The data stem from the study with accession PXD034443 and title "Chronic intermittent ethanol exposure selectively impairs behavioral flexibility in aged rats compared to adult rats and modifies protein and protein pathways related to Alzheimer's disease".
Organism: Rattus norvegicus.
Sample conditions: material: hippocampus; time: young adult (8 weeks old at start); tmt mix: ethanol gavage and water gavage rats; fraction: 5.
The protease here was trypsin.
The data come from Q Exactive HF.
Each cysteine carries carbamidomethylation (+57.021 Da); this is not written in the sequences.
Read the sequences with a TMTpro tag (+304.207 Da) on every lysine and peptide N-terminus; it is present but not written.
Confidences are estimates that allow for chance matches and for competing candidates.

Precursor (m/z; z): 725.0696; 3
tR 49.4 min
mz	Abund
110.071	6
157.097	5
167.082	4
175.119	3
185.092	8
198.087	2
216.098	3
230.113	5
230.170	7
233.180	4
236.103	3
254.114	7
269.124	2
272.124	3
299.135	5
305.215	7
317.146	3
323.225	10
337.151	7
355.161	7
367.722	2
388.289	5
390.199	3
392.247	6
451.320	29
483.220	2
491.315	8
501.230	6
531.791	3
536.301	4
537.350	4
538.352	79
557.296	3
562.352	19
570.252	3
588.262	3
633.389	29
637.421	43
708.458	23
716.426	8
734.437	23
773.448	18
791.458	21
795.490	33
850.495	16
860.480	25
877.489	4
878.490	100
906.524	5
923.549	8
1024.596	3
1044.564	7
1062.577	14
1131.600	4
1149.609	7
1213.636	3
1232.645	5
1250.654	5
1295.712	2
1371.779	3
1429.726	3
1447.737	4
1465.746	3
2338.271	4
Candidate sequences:
* SVAATGSPSSTQSAVSK (prob. 0.99)
Modified residues: only the fixed ones
Elemental formula: C79[13C]14H159N21[15N]4O33
Theoretical neutral mass: 2172.1883 Da
Error: -0.6 ppm
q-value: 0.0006
Protein: NADH dehydrogenase [ubiquinone] iron-sulfur protein 7, mitochondrial (Ndufs7, A6K8N6)
Taxon: Rattus norvegicus
Precursor neutral mass: 2172.187 Da
Cleavage: one end was not made by the enzyme
Peak labels: 157.097 = internal-SP-CO; 167.082 = internal-SP-H2O; 185.092 = internal-SP; 198.087 = internal-QS-H2O; 216.098 = internal-QS; 230.113 = internal-TQ; 254.114 = internal-SPS-H2O; 272.124 = internal-SPS; 299.135 = internal-STQ-H2O; 305.215 = whole tag; 317.146 = internal-STQ; 392.247 = b1; 451.320 = y1; 491.315 = b2; 501.230 = internal-PSSTQ; 538.352 = y2; 562.352 = b3; 588.262 = internal-PSSTQS; 633.389 = b4; 637.421 = y3; 708.458 = y4; 716.426 = b5-H2O; 734.437 = b5; 773.448 = b6-H2O; 791.458 = b6; 795.490 = y5; 850.495 = a7; 860.480 = b7-H2O; 878.490 = b7; 906.524 = y6-NH3; 923.549 = y6; 1024.596 = y7; 1044.564 = b9-H2O; 1062.577 = b9; 1131.600 = b10-H2O; 1149.609 = b10; 1232.645 = b11-H2O; 1250.654 = b11; 1295.712 = y10; 1447.737 = b13-H2O; 1465.746 = b13